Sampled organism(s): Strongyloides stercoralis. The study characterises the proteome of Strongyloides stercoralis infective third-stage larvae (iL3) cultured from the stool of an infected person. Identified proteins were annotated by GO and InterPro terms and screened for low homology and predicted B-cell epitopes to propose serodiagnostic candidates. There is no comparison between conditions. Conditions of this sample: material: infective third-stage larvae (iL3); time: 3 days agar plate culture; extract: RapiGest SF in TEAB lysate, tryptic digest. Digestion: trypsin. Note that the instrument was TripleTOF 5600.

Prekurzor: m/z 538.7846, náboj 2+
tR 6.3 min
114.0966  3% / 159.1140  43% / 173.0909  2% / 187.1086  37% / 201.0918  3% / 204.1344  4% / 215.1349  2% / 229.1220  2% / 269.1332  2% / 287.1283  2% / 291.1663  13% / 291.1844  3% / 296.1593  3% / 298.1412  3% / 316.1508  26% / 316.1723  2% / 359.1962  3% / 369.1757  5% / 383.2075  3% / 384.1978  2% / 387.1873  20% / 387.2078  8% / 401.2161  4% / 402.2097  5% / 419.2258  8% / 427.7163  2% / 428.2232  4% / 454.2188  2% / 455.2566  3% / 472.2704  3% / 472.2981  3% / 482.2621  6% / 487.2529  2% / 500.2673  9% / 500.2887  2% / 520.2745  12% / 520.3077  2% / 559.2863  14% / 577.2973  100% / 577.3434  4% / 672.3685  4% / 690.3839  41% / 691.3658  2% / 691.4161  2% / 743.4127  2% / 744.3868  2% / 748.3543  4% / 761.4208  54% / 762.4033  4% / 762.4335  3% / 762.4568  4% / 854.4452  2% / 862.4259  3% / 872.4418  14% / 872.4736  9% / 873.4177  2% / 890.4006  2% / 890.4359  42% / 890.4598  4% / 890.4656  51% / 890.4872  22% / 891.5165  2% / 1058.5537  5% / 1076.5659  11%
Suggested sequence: SVEALGTQSGK 0.99
Formula: C44H77N13O18 | Calculated mass: 1075.5510 Da | Error: +3.4 ppm | Matched intensity: 66% | Bond coverage: 8 of 10
Marked peaks:
204.1344 y2
291.1663 y3
419.2258 y4
520.2745 y5
577.2973 y6
690.3839 y7
761.4208 y8
890.4598 y9
187.1086 b2
316.1508 b3
387.1873 b4
500.2673 b5
401.2161 y4-H2O
559.2863 y6-H2O
672.3685 y7-H2O
743.4127 y8-H2O
744.3868 y8-NH3
872.4418 y9-H2O
298.1412 b3-H2O
369.1757 b4-H2O
482.2621 b5-H2O
159.1140 a2
359.1962 a4
1076.5659 parent